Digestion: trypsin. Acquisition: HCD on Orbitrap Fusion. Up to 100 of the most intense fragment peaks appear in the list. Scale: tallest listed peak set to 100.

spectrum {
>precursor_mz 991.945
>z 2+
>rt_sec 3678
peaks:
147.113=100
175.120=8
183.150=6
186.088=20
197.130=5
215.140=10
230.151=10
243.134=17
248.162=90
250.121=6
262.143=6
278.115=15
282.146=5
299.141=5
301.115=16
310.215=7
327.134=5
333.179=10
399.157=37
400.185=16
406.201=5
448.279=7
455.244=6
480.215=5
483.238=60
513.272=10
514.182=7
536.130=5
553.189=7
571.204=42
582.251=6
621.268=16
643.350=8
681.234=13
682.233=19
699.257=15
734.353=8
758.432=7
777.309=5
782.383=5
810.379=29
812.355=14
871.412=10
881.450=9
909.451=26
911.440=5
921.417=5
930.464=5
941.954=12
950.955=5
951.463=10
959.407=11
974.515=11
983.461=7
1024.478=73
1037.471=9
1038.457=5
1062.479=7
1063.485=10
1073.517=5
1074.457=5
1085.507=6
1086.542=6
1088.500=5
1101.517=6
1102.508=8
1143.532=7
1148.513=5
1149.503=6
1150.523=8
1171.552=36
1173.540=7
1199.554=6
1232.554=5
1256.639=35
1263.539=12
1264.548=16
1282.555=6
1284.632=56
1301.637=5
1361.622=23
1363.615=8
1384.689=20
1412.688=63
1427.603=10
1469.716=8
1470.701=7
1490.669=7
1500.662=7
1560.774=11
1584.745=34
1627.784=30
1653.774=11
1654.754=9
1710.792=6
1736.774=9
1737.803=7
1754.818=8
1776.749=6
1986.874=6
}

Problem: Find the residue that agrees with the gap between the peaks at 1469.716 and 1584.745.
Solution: Gap: 115.029 | Match: aspartate (D) | Residue mass: 115.027

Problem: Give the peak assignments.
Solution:
m/z 147.113: y1
m/z 248.162: y2
m/z 399.157: y3
m/z 514.182: y4
m/z 571.204: y5
m/z 699.257: y6
m/z 812.355: y7
m/z 959.407: y8
m/z 480.215: y8++
m/z 1074.457: y9
m/z 1500.662: y13
m/z 327.134: b2
m/z 483.238: b3
m/z 810.379: b6
m/z 909.451: b7
m/z 1024.478: b8
m/z 1171.552: b9
m/z 1284.632: b10
m/z 1412.688: b11
m/z 1469.716: b12
m/z 1584.745: b13
m/z 230.151: y2-H2O
m/z 553.189: y5-H2O
m/z 682.233: y6-NH3
m/z 299.141: a2
m/z 455.244: a3
m/z 782.383: a6
m/z 881.450: a7
m/z 1256.639: a10
m/z 1384.689: a11
m/z 186.088: internal-QG
m/z 301.115: internal-QGD

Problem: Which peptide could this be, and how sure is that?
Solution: YYRPTEVDFLQGDC(+47.98)TK (confidence 0.90)